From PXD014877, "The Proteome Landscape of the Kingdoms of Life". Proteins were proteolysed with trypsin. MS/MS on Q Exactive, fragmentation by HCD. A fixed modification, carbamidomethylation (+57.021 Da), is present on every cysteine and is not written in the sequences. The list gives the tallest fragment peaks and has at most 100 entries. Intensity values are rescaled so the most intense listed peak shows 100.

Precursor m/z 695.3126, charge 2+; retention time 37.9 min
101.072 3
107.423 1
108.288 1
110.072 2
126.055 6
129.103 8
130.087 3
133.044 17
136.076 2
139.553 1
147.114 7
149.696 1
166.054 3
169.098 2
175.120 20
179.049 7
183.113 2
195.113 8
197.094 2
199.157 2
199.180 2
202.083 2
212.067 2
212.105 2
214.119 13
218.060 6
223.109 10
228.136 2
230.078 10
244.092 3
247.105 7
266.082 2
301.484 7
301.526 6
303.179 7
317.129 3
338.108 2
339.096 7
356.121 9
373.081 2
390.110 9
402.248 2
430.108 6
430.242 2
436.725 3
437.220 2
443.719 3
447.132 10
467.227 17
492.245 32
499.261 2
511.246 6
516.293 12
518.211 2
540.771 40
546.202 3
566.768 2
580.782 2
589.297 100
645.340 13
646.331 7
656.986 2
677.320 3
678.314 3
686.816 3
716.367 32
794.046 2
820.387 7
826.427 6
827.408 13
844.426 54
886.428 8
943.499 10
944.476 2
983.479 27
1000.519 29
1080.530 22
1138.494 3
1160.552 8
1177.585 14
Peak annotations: 175.120 y1 +R | 303.179 y2 +Q | 402.248 y3 +V | 516.293 y4 +N | 645.340 y5 +E | 716.367 y6 +A | 844.426 y7 +Q | 943.499 y8 +V | 1000.519 y9 +G | 1160.552 y10 +C | 580.782 y10++ | 230.078 b2 +DN | 390.110 b3 +C | 447.132 b4 +G | 546.202 b5 +V | 499.261 y4-NH3 | 826.427 y7-H2O | 827.408 y7-NH3 | 492.245 y9-NH3++ | 212.067 b2-H2O | 373.081 b3-NH3 | 430.108 b4-NH3 | 202.083 a2 | 214.119 int. NV | 218.060 int. CG | 228.136 int. VQ | 244.092 int. EN | 317.129 int. CGV | 101.072 immonium Q | 133.044 immonium C(cam)
Interpretation: DNCGVQAENVQR [0.99]
Protein's organism: Gallus gallus
Measured neutral mass: 1388.611 Da